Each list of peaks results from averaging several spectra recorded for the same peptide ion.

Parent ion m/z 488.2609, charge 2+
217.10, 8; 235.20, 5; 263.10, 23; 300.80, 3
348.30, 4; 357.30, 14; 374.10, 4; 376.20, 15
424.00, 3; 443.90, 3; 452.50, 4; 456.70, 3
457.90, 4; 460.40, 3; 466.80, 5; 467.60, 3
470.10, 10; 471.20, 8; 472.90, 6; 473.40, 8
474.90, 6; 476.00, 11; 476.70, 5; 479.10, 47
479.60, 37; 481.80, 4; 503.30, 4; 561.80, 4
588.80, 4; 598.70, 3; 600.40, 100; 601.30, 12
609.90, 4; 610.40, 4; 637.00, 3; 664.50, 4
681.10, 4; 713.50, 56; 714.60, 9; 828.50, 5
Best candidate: FDLPENLK
How sure: 99%
PTMs: none | Calculated monoisotopic mass: 974.5073 Da | Share of listed intensity explained: 65% | Protein match: Exocyst complex component sec10 (sec10, O13705) | Location: 789-796 | Taxon: Schizosaccharomyces pombe | Residues the ladder does not order: E5-K8
Interpreted peaks: a2 = 235.20, b2 = 263.10, y5^2+ = 300.80, y6^2+ or y3-17 = 357.30, b3 = 376.20, b4 = 473.40, parent-18^2+ = 479.10, y4 = 503.30, y5 = 600.40, y5 isotope = 601.30, y6 = 713.50, y6 isotope = 714.60, y7 = 828.50

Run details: The sample analysed here came from Schizosaccharomyces pombe. Fragmentation technique: CID. Low-resolution MS/MS; allow 0.5 m/z on fragment masses.